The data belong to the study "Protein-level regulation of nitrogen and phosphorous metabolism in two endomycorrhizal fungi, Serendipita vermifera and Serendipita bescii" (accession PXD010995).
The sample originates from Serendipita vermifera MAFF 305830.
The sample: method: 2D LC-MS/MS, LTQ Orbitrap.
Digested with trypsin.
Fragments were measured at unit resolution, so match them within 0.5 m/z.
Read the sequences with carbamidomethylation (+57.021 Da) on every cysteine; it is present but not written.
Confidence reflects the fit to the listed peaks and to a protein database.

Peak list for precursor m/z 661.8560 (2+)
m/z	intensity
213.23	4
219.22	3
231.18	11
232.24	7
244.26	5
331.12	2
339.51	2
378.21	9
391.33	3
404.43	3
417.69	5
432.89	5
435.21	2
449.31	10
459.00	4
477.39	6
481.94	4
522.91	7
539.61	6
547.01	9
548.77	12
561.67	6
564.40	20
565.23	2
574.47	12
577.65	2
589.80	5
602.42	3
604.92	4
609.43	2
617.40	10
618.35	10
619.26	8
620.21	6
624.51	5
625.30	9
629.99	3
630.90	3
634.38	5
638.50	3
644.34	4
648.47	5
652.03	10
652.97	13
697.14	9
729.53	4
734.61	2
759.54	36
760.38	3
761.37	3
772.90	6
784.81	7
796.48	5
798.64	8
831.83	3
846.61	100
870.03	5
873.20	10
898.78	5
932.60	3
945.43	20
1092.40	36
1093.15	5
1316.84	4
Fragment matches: 391.33 y3, 759.54 y7, 846.61 y8, 945.43 y9, 1092.40 y10, 547.01 y10²⁺, 231.18 b2, 378.21 b3, 477.39 b4, 564.40 b5, 932.60 b9, 213.23 b2-H2O, 449.31 a4, 652.97 precursor-H2O²⁺, 565.23 b5 M+1, 760.38 y7 M+1
Sequence: TEFVSPLSAMIK (probable, 90%)
Modified residues: none
Molecular formula: C60H99N13O18S
Theoretical neutral mass: 1321.6952 Da
Precursor mass error: +1.7 ppm
Share of listed intensity explained: 52%
Bonds covered: 5 of 11
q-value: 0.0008
Residues whose order the peaks leave open: T1-E2, P6-A9, M10-K12